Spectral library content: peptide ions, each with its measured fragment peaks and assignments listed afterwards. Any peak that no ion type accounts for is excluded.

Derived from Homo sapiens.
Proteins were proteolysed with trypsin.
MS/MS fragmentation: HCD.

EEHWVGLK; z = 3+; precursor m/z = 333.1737
110.072[7] imm(H); 129.102[21] y1-H2O; 130.086[19] y1-NH3; 143.118[8] internal-GL-CO; 147.113[43] y1; 159.092[7] imm(W); 159.113[6] y3 2+; 171.113[4] internal-GL; 241.082[3] b2-H2O; 260.197[13] y2
282.614[5] b4-H2O 2+; 293.174[4] y5-NH3 2+; 317.218[100] y3; 324.148[4] internal-HW; 327.173[6] p-H2O 3+; 370.217[8] y6 2+; 378.141[26] b3-H2O; 396.152[4] b3; 416.286[10] y4; 425.731[11] y7-H2O 2+
434.738[3] y7 2+; 564.220[15] b4-H2O; 602.365[3] y5; 663.289[4] b5-H2O; 720.312[5] b6-H2O
Assignment confidence: 0.99

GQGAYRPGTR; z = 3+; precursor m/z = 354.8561
129.067[11] internal-GA; 136.077[12] imm(Y); 158.093[2] a2; 169.062[17] b2-NH3; 175.120[9] y1; 186.089[13] b2; 215.625[2] y4 2+; 293.677[2] y5 2+; 333.191[1] y3; 375.209[17] y6 2+
410.727[12] y7 2+; 413.217[5] y4-NH3; 417.225[1] internal-YRP; 430.243[31] y4; 430.726[1] y8-NH3 2+; 439.239[100] y8 2+; 494.756[26] y9-NH3 2+; 569.322[2] y5-NH3; 732.383[6] y6-NH3
Assignment confidence: 0.99